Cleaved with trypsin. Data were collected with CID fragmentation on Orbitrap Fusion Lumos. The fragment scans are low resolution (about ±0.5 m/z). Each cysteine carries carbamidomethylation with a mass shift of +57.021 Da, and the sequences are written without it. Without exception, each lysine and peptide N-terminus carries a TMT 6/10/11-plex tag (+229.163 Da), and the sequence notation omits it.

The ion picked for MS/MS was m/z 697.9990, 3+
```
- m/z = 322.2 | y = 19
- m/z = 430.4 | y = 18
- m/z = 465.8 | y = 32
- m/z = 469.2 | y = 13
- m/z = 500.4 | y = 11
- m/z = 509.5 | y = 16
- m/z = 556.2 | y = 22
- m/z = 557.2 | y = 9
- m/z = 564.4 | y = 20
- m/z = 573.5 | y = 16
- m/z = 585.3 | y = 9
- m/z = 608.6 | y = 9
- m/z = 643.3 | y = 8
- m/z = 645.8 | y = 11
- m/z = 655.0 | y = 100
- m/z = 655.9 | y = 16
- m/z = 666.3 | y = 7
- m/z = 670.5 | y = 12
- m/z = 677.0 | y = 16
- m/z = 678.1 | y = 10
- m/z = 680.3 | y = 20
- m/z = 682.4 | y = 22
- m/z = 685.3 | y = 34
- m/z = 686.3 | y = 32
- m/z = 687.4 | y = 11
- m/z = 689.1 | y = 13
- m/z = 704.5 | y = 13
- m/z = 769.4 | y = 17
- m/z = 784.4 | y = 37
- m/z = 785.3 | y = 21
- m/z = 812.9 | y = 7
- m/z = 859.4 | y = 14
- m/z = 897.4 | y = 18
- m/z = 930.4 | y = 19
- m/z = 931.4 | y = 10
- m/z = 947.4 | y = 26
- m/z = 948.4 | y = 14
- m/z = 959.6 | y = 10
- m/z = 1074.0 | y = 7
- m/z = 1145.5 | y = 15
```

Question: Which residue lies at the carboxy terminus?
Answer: Residue: arginine (R).

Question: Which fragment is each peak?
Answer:
322.2 → y2
430.4 → b2 or b6++
465.8 → b7++
469.2 → y3
500.4 → b8-H2O++
509.5 → b8++
556.2 → y4
557.2 → y4 M+1
564.4 → b9-H2O++
573.5 → b9++
645.8 → b10-H2O++
655.0 → b10++
685.3 → y5
704.5 → b11++
784.4 → y6
785.3 → y6 M+1
859.4 → b6
930.4 → b7 or y7-NH3
947.4 → y7
948.4 → y7 M+1
959.6 → b15++
1145.5 → b9 or y9-NH3

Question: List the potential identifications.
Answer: VTGNEEASQYVESM[Oxidation]FR - confident, 99%

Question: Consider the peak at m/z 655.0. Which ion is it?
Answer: Ion: b10++. m/z: 655.0. Corresponds to the first 10 residues (VTGNEEASQY), charge 2+.

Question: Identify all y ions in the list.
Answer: y2, y3, y4, y5, y6 and y7.